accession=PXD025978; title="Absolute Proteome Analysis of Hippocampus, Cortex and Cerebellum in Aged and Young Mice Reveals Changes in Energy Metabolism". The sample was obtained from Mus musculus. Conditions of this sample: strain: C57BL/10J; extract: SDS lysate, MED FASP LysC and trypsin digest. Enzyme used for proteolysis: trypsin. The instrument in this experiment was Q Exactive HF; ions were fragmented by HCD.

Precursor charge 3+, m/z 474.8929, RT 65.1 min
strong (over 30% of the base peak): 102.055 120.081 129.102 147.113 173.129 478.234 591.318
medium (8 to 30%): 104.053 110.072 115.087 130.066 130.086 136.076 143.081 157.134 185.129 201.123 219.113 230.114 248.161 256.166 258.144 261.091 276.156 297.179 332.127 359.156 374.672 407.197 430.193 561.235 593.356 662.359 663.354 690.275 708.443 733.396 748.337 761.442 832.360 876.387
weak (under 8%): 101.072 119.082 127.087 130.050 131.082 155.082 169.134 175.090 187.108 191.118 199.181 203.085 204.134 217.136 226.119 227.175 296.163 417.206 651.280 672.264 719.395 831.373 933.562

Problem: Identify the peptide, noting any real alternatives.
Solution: TQEAMEAALAMEK [confident, 99%]

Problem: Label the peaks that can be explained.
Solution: immonium Q 101.07; immonium E 102.06; immonium M 104.05; y1-18 129.10; y1-17 130.09; y1 147.11; b2 230.11; internal AAL 256.17; y2-18 258.14; y2 276.16; y5^2 296.16; internal EAM 332.13; b3 359.16; y3 407.20; b4 430.19; y4 478.23; b5 561.24; y5 591.32; y6 662.36; b6-18 672.26; b6 690.28; y7 733.40; b8 832.36